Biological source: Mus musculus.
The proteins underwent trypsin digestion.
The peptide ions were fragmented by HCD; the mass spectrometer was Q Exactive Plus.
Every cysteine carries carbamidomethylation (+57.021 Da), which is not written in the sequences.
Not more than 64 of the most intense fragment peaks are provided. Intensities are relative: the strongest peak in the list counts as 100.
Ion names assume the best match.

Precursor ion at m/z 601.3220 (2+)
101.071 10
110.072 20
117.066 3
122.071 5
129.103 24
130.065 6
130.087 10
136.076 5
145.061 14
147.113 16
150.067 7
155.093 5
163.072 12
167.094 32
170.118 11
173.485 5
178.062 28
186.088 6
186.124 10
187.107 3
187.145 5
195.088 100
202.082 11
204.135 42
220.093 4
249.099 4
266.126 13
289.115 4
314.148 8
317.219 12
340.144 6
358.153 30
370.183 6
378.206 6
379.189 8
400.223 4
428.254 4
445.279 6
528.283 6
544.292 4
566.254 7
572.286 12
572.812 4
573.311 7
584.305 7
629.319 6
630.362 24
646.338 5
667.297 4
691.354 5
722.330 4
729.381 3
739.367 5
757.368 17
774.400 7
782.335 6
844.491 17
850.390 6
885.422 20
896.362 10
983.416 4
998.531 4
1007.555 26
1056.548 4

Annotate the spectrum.
147.11 y1 | 204.14 y2 | 317.22 y3 | 445.28 y4 | 630.36 y6 | 844.49 y7 | 1007.56 y8 | 572.81 y9++ | 195.09 b2 | 358.15 b3 | 572.29 b4 | 757.37 b6 | 379.19 b6++ | 885.42 b7 | 129.10 y1-H2O | 130.09 y1-NH3 | 186.12 y2-H2O | 187.11 y2-NH3 | 428.25 y4-NH3 | 340.14 b3-H2O | 370.18 b6-H2O++ | 167.09 a2 | 544.29 a4 | 186.09 internal GQ | 314.15 internal GQQ | 378.21 internal YK[hydroxyisobutyryl] | 400.22 internal K[hydroxyisobutyryl]GQ | 528.28 internal K[hydroxyisobutyryl]GQQ | 101.07 imm. Q | 110.07 imm. H | 136.08 imm. Y

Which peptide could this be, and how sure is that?
GHYK[hydroxyisobutyryl]GQQIGK
Chance of being right: 0.90

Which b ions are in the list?
b2, b3, b4, b6 and b7.

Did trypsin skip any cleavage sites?
No, none.